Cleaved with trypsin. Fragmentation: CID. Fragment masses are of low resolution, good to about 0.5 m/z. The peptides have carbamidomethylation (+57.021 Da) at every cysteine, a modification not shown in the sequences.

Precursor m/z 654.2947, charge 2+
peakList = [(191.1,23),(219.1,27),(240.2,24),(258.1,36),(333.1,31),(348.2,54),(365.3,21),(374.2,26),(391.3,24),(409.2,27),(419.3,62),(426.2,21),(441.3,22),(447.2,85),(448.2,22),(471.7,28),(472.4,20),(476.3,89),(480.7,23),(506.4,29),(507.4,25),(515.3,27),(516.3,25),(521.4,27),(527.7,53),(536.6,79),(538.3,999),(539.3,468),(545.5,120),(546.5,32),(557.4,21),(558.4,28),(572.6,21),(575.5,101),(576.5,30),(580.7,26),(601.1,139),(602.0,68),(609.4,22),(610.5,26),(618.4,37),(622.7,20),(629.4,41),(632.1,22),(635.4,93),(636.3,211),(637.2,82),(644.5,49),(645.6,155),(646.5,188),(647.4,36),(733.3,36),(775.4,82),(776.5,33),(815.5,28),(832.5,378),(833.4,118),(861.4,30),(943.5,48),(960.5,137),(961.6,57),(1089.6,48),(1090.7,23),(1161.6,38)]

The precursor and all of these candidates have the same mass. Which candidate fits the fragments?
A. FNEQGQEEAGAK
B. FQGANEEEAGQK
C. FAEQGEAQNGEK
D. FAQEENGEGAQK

Answer: C (FAEQGEAQNGEK). Looking at matched b and y ions, we get 6 for A, 6 for B, 17 for C and 9 for D.

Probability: 99%
Ion assignments:
- 333.1: y3 +GEK
- 447.2: y4 +N
- 575.5: y5 +Q
- 646.5: y6 +A
- 775.4: y7 +E
- 832.5: y8 +G
- 960.5: y9 +Q
- 1089.6: y10 +E
- 545.5: y10^2
- 219.1: b2 +FA
- 348.2: b3 +E
- 476.3: b4 +Q
- 733.3: b7 +GEA
- 861.4: b8 +Q
- 1161.6: b11 +NGE
- 258.1: y2-H2O
- 557.4: y5-H2O
- 558.4: y5-NH3
- 629.4: y6-NH3
- 943.5: y9-NH3
- 515.3: b5-H2O
- 191.1: a2
- 645.6: parent-H2O^2
- 576.5: y5+i
- 647.4: y6+i
- 776.5: y7+i
- 833.4: y8+i
- 961.6: y9+i
- 1090.7: y10+i